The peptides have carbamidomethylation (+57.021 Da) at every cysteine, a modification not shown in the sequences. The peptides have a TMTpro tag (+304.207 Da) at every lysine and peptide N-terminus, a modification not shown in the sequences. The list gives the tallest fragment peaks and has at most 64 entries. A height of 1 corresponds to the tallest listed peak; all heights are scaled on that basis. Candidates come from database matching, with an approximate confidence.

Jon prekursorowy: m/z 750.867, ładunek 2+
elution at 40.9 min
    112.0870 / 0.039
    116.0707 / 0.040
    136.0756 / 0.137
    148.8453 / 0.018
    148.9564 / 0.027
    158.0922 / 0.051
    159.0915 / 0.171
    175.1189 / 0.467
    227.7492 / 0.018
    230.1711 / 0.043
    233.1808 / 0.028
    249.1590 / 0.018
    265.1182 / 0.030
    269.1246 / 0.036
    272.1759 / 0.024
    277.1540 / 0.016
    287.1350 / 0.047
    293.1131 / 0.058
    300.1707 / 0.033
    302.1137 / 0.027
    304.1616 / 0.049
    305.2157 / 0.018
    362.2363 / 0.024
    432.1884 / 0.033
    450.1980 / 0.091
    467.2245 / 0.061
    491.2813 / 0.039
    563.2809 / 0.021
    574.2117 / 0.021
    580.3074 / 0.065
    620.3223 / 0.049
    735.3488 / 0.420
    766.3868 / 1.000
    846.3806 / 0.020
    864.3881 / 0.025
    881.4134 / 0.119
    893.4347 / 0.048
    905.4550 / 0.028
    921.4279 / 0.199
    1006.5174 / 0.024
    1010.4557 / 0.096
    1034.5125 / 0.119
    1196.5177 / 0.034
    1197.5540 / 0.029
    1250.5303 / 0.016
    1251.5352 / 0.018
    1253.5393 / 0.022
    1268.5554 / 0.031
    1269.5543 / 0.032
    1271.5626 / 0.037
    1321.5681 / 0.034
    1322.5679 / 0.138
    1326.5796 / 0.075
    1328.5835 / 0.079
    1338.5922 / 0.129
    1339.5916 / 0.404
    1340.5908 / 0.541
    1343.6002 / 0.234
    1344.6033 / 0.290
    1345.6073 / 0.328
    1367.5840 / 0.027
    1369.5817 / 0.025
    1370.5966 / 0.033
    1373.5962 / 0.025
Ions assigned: 175.1189 (y(1) +R), 304.1616 (y(2) +E), 467.2245 (y(3) +Y), 580.3074 (y(4) +L), 766.3868 (y(5) +W), 881.4134 (y(6) +D), 1010.4557 (y(7) +E), 362.2363 (b(1) +G), 491.2813 (b(2) +E), 620.3223 (b(3) +E), 735.3488 (b(4) +D), 921.4279 (b(5) +W), 1034.5125 (b(6) +L), 158.0922 (y(1)-NH3), 287.1350 (y(2)-NH3), 450.1980 (y(3)-NH3), 563.2809 (y(4)-NH3), 864.3881 (y(6)-NH3), 893.4347 (a(5)), 1006.5174 (a(6)), 249.1590 (LY-CO internal), 265.1182 (YE-CO internal), 272.1759 (WL-CO internal), 277.1540 (LY internal), 293.1131 (YE internal), 300.1707 (WL internal), 302.1137 (DW internal), 112.0870 (imm R-NH3), 136.0756 (imm Y), 159.0915 (imm W), 305.2157 (whole tag)
Possible identities:
1) GEEDWLYER (0.99)
Elemental formula: C61[13C]7H98N14[15N]2O22; Calculated mass: 1499.7217 Da; Intensity explained: 55%; Bonds covered: 8 of 8; Protein's organism: Homo sapiens; Neutral mass: 1499.719 Da; Order taken from the database: none

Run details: Sample species: Homo sapiens. Digestion: trypsin. MS2 fragmentation method: HCD.